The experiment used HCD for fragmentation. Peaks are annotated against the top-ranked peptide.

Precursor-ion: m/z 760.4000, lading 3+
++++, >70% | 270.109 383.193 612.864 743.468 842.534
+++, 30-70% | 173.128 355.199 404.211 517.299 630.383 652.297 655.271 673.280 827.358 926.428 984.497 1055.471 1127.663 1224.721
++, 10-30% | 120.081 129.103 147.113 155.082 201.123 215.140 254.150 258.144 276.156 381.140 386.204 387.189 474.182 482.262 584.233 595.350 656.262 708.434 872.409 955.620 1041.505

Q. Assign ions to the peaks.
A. y6 at 743.468 | y7 at 842.534 | int(PGVE) at 383.193 | b3-18 at 270.109 | y11^2+ at 612.864 | y5 at 630.383 | y11 at 1224.721 | y4 at 517.299 | b7 at 673.280 | b11 at 1055.471 | b10 at 926.428 | y3 at 404.211 | b7-18 at 655.271 | y10 at 1127.663 | b9 at 827.358 | int(PG) at 155.082 | y3-17 at 387.189 | y3-18 at 386.204 | y1-18 at 129.103 | int(PGDIV) at 482.262 | b5 at 474.182 | y8 at 955.620 | y2 at 276.156 | int(PGDIVL) at 595.350 | y2-18 at 258.144 | int(PGV) at 254.150 | y1 at 147.113 | b6-18 at 584.233

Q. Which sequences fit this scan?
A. TGEADQAPGVEPGDIVLLLQEK
Reliability: confident, 99%
Not ruled out: n/a